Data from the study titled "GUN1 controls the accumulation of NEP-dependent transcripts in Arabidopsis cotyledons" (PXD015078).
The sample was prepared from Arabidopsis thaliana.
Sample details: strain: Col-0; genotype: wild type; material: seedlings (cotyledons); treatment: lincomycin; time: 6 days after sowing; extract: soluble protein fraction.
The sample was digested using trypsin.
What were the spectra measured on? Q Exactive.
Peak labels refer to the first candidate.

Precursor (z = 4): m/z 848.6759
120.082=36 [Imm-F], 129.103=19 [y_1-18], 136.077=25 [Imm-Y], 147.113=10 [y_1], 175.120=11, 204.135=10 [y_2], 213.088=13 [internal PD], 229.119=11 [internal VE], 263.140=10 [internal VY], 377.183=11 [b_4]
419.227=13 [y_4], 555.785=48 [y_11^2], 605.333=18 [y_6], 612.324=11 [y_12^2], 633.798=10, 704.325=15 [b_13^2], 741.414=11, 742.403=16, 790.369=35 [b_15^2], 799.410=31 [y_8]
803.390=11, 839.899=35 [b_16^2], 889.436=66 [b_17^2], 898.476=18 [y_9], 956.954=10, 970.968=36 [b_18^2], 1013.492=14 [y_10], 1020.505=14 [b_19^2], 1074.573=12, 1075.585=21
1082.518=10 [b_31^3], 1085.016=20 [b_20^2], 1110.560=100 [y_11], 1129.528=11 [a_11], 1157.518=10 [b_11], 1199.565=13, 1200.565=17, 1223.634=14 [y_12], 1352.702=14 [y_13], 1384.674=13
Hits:
#1 ATFGITDHAQDHLGDVVYVELPDVGHSVSQGK, 0.99
Modifications: none
Formula: C149H227N41O50
Calculated monoisotopic mass: 3390.6480 Da
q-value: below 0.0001
Precursor neutral mass: 3390.674 Da
Residues whose order the peaks leave open: A1-G4, I5-D11, H12-L13, G14-D15, G25-H26, S27-V28, S29-Q30